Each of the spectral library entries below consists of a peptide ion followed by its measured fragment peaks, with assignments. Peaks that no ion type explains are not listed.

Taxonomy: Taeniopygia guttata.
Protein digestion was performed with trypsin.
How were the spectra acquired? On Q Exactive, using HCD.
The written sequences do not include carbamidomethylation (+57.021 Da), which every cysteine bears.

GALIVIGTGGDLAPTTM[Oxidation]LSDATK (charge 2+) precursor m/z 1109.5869
185.165;8 (IV-CO internal)
199.180;7 (LI-CO internal)
213.160;9 (IV internal)
227.174;10 (LI internal)
242.150;100 (b3)
319.200;8 (y3)
326.242;8 (LIV internal)
327.239;31 (a4)
355.233;91 (b4)
426.307;31 (a5)
434.222;6 (y4)
454.302;94 (b5)
521.257;13 (y5)
539.388;8 (a6)
567.389;17 (b6)
624.406;6 (b7)
634.341;9 (y6)
707.441;6 (b8-H2O)
781.372;10 (y7)
882.421;8 (y8)
1016.527;43 (y10-CH4SO)
1080.523;100 (y10)
1087.563;15 (y11-CH4SO)
1151.562;30 (y11)
1264.642;15 (y12)
1372.699;8 (y14-CH4SO)
1379.659;7 (y13)
1429.720;15 (y15-CH4SO)
1436.690;17 (y14)
1493.724;29 (y15)
1587.789;30 (y17-CH4SO)
1594.763;14 (y16)
1633.789;13 (y17-H2O)
1634.760;6 (y17-NH3)
1651.782;54 (y17)
1700.865;12 (y18-CH4SO)
1764.883;22 (y18)
1863.952;9 (y19)
Probability: 0.99

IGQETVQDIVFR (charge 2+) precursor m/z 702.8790
101.071;81 (imm(Q))
102.055;31 (imm(E))
120.081;100 (imm(F))
143.118;20 (a2)
158.092;8 (y1-NH3)
171.112;32 (b2)
175.119;65 (y1)
299.171;28 (b3)
315.130;21 (GQE internal)
322.187;18 (y2)
421.256;16 (y3)
534.339;26 (y4)
649.367;24 (y5)
777.428;64 (y6)
876.496;38 (y7)
977.543;70 (y8)
1106.583;38 (y9)
1291.659;22 (y11)
Probability: 0.99

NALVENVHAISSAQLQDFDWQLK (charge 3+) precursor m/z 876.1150
185.165;33 (LV-CO internal)
186.087;68 (b2)
201.123;20 (IS internal)
213.160;34 (LV internal)
214.118;12 (NV internal)
242.149;18 (QL internal)
260.197;24 (y2)
271.175;13 (a3)
282.145;14 (b3-NH3)
299.171;100 (b3)
371.228;13 (y3-NH3)
388.254;16 (y3)
398.237;13 (b4)
574.335;37 (y4)
687.353;14 (y11-H2O++)
689.357;20 (y5)
836.428;35 (y6)
948.493;21 (b9)
951.457;54 (y7)
1062.498;33 (y8-NH3)
1079.516;45 (y8)
1192.593;39 (y9)
1288.663;18 (b13-H2O)
1303.629;14 (y10-NH3)
1306.652;13 (b13)
1434.723;16 (b14)
1565.785;21 (y13)
1678.819;12 (y14)
Probability: 0.99